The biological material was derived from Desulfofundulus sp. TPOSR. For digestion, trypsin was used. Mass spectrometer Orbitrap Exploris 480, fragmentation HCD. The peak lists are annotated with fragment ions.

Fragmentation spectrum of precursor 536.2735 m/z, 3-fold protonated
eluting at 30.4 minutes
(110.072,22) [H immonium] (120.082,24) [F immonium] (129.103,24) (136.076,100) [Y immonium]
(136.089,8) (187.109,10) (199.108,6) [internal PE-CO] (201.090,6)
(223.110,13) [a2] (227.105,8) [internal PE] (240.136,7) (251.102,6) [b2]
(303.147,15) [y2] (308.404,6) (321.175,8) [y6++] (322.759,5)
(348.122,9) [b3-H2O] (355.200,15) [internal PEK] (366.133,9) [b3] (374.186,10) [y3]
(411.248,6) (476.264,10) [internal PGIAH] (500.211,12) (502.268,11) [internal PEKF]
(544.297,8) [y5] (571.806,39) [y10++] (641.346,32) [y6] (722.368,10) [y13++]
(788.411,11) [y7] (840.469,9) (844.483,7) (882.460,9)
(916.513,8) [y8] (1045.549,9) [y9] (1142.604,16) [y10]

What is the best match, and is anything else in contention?
YSDVPEKFPGIAHF [confident]

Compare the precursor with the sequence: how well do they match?
The error is +9.9 ppm, given a calculated m/z of 536.2682.

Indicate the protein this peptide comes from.
Dissimilatory-type sulfite reductase subunit alpha (dsrA, A0A6N7IRH1, Desulfofundulus thermobenzoicus), residues 119 to 132 (not unique: other genes encoding it, 1).

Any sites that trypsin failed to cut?
The missed-cleavage count is 1, with no cut after K7.